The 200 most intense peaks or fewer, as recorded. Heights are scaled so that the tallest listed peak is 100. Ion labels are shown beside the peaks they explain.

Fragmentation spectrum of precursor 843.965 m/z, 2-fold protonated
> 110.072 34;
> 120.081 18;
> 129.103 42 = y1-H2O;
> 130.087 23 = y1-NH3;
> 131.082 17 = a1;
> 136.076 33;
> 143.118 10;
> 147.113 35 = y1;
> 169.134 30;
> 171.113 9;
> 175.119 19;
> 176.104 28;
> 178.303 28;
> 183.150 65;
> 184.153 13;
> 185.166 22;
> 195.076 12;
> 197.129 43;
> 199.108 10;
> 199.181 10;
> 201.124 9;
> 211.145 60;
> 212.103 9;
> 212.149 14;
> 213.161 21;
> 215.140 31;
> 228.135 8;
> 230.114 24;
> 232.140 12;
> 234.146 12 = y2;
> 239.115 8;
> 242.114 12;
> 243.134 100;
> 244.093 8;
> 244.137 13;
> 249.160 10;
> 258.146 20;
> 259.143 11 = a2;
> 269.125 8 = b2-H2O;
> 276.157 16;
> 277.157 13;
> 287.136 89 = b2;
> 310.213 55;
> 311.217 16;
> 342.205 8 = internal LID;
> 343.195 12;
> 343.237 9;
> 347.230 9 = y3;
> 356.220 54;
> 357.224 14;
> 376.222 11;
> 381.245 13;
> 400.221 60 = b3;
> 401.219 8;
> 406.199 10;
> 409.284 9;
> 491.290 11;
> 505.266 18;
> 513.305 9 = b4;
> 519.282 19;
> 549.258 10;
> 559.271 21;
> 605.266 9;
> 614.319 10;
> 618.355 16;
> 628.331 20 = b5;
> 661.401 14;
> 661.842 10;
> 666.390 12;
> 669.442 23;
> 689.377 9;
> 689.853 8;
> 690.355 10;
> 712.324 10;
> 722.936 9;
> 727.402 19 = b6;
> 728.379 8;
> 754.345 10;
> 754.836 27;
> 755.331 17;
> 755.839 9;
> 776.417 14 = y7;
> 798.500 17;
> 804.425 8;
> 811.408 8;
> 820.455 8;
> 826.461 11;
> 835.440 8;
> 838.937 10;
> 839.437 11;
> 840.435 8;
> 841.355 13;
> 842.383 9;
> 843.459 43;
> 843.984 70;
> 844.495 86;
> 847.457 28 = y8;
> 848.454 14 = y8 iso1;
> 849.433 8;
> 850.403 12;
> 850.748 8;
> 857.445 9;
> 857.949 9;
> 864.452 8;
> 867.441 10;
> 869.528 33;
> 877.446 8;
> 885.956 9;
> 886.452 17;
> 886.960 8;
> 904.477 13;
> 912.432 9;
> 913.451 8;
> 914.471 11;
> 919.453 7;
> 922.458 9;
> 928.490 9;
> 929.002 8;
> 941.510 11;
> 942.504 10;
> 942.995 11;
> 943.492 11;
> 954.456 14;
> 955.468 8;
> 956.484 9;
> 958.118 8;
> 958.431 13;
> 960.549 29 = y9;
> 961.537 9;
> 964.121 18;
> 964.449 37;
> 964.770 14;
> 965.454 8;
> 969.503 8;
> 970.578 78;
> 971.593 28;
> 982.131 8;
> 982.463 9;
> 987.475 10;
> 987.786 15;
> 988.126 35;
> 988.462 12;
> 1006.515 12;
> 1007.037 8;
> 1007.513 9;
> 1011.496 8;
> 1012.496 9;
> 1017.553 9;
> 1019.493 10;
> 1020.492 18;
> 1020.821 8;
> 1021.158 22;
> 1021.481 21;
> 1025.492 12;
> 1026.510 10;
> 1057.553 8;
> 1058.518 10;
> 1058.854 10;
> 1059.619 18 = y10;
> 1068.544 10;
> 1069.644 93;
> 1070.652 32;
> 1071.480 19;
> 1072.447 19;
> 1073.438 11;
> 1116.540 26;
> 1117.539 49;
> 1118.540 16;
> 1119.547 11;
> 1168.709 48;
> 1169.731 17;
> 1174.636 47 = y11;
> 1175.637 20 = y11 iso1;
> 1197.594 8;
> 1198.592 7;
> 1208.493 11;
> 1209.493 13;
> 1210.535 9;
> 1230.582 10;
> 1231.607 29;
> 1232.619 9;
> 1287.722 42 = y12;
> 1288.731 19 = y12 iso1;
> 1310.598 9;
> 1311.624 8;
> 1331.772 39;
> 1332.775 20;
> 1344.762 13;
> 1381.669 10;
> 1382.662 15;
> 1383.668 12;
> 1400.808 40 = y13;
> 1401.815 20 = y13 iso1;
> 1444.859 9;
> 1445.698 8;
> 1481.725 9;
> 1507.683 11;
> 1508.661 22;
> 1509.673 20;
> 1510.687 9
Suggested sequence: [+57.0215]-TQLIDVIADKADLSK, leaning
Precursor neutral mass: 1685.915 Da

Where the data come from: Protease for the digest: trypsin. Fragmentation by HCD; spectra measured on Orbitrap Fusion Lumos.